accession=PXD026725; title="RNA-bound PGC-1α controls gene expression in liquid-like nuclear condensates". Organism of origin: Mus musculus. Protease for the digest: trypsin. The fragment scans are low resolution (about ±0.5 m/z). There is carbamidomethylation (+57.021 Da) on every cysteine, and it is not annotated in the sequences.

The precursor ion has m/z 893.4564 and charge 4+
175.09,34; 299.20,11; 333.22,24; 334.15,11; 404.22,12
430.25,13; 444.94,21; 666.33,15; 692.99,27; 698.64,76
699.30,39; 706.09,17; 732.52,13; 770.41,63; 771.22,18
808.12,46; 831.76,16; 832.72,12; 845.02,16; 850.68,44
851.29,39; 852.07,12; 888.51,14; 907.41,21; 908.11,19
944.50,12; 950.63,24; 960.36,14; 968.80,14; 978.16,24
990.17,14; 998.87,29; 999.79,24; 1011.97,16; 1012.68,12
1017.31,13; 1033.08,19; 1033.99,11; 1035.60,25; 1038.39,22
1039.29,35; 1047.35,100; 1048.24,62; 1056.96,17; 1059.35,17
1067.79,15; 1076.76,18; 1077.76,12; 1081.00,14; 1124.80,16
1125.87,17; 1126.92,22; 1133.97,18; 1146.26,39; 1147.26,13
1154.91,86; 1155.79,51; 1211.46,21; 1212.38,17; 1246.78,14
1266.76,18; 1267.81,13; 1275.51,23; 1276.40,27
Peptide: FGQAATM[Oxidation]EGIGAIGGTPPAFNRPAPGAEFAPNKRR
Probability: 0.99
Not ruled out: none found
Modifications: oxidation on M7
Elemental formula: C157H244N48O46S
Calculated mass: 3569.7950 Da
Bond coverage: 13 of 34
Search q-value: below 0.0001
Protein match: Non-POU domain-containing octamer-binding protein (Nono, Q99K48)
Residues: 437-471
Protein's organism: Mus musculus
Stretches of unproven order: F1-Q3, T6-E8, G9-I10, G14-T16, P18-A27, F29-R34
Ions assigned: y1 (175.09); y7 (888.51); y7²⁺ (444.94); y8 (1017.31); y18²⁺ (998.87); y18³⁺ (666.33); y19²⁺ (1047.35); y19³⁺ (698.64); y22²⁺ (1154.91); y22³⁺ (770.41); y23²⁺ (1211.46); y23³⁺ (808.12); y24²⁺ (1246.78); y24³⁺ (831.76); y25²⁺ (1275.51); y25³⁺ (850.68); y27³⁺ (907.41); y30³⁺ (1033.08); b3 (333.22); b4 (404.22); b22²⁺ or b33³⁺ (1081.00)